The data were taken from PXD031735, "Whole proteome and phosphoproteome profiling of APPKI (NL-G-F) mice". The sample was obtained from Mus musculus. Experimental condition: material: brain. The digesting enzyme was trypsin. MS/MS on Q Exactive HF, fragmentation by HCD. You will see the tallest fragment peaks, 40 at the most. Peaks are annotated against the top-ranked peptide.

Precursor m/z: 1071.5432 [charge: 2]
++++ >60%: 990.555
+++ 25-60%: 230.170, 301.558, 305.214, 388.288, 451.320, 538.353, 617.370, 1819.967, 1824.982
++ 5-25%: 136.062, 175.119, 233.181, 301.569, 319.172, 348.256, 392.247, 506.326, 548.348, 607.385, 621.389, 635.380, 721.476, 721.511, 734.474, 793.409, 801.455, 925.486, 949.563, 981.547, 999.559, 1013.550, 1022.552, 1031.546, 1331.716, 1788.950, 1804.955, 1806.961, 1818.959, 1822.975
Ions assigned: cleaved tag 305.21, b1 392.25, y1 451.32, y2 538.35, b2 548.35, a3 607.39, b3-H2O 617.37, y3-CH4SO 621.39, b3 635.38, y4-CH4SO 734.47, b5-H3PO4 801.46, y6-CH4SO 949.56, precursor-H3PO4++ 1022.55, b7-H3PO4 1031.55
Top hit: (+304.21)-SRSPS(+79.97)TESQLM(+15.99)SK(+304.21) (confidence 60%); alternatively (+304.21)-SRS(+79.97)PSTESQLM(+15.99)SK(+304.21) (confidence 20%); alternatively (+304.21)-SRSPST(+79.97)ESQLM(+15.99)SK(+304.21) (confidence 15%)
Too few site-determining ions to place the modification firmly.
Source protein: Beta-adducin (Add2, Q9QYB8) | Position in protein: 528-540 | Protein's organism: Mus musculus